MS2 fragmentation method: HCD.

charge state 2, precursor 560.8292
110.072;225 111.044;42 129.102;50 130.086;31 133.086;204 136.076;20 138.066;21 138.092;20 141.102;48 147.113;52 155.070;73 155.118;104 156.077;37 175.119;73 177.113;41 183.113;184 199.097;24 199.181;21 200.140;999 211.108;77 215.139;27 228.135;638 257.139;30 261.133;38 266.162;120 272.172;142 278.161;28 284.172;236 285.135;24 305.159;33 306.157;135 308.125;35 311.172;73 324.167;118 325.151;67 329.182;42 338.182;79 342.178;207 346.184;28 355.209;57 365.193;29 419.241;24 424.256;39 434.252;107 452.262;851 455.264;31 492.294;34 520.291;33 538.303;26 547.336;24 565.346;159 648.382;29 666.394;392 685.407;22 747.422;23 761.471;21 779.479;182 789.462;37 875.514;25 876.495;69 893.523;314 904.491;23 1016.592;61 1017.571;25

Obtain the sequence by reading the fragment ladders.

The uncharged mass of the precursor at m/z 560.8292 (2+) is 1119.644 Da.

y series (read from the C-terminus; start 19.018, water plus a proton):
y1 147.113: +128.095 = K
y2 284.172: +137.059 = H
y3 355.209: +71.037 = A
y4 452.262: +97.053 = P
y5 565.346: +113.084 = L/I
y6 666.394: +101.048 = T
y7 779.479: +113.085 = L/I
y8 893.523: +114.044 = N
End of the y ladder to MH+: 227.13 = a gap that may be A + R, or L/I + N, or Q + V (this step gives no order)

The b-ion series, read from the N-terminus, with a start of 1.007 (one proton):
b2 228.135: +227.128 = a gap that may be A + R, or L/I + N, or Q + V (this step gives no order)
b3 342.178: +114.043 = N
b4 455.264: +113.086 = L/I

Partial sequence: {227.128}NLTLPAHK. Leu and Ile weigh the same, so both are written L.

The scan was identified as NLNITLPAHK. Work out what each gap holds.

227.128 Da is NL, whose residues add up to 227.127.
Its calculated mass is 1119.640 Da, and the precursor gives 1119.644.

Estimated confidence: near certain, 99%
What each peak is: 147.113 y1 | 284.172 y2 | 355.209 y3 | 452.262 y4 | 565.346 y5 | 666.394 y6 | 779.479 y7 | 893.523 y8 | 228.135 b2 | 342.178 b3 | 455.264 b4 | 129.102 y1-H2O | 130.086 y1-NH3 | 266.162 y2-H2O | 338.182 y3-NH3 | 434.252 y4-H2O | 648.382 y6-H2O | 761.471 y7-H2O | 875.514 y8-H2O | 876.495 y8-NH3 | 211.108 b2-NH3 | 324.167 b3-H2O | 325.151 b3-NH3 | 538.303 b5-H2O | 200.140 a2 | 215.139 IT internal | 306.157 PAH internal | 311.172 NIT-H2O internal | 329.182 NIT internal | 419.241 LPAH internal | 110.072 imm H